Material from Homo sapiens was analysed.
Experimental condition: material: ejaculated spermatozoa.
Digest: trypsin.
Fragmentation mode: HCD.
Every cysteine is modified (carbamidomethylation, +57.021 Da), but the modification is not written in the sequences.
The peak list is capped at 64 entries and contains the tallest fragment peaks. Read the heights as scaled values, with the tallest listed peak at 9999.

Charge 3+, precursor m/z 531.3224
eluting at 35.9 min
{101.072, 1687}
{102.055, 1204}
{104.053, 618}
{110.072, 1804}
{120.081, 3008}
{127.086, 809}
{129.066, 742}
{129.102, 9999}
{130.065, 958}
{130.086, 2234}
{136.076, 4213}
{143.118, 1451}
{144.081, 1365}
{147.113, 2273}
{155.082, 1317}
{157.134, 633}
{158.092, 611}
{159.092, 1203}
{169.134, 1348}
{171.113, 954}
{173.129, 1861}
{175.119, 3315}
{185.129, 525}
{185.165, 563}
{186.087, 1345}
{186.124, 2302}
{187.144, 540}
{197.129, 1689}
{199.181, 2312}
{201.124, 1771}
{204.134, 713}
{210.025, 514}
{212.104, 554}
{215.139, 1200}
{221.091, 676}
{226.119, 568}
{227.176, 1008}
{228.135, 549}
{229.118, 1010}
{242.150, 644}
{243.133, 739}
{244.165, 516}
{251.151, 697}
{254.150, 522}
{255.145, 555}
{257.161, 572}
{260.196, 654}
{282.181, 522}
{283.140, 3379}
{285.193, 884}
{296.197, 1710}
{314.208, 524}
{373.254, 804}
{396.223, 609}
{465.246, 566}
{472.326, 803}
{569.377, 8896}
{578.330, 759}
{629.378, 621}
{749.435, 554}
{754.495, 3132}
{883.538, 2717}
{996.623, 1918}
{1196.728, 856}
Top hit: PGQLSLLEGKPVVVR [0.99]
Modifications: none | Monoisotopic mass: 1590.9457 Da | Error: -0.2 ppm | Protein: Golgi-associated RAB2 interactor protein 5B (GARIN5B, Q8N5Q1) | Protein positions: 742-756 | Precursor neutral mass: 1590.945 Da
Annotated peaks: y5 at 569.377 | b3 at 283.140 | y1 at 175.119 | y7 at 754.495 | y8 at 883.538 | y9 at 996.623 | internal PVV at 296.197 | immonium Q at 101.072 | b2 at 155.082 | immonium E at 102.055 | y5++ at 285.193 | y11 at 1196.728 | a2 at 127.086 | y3 at 373.254 | y4 at 472.326 | b6-H2O at 578.330 | y1-NH3 at 158.092 | b4 at 396.223 | y2-NH3 at 257.161 | b5-H2O at 465.246 | a3 at 255.145 | internal LSL at 314.208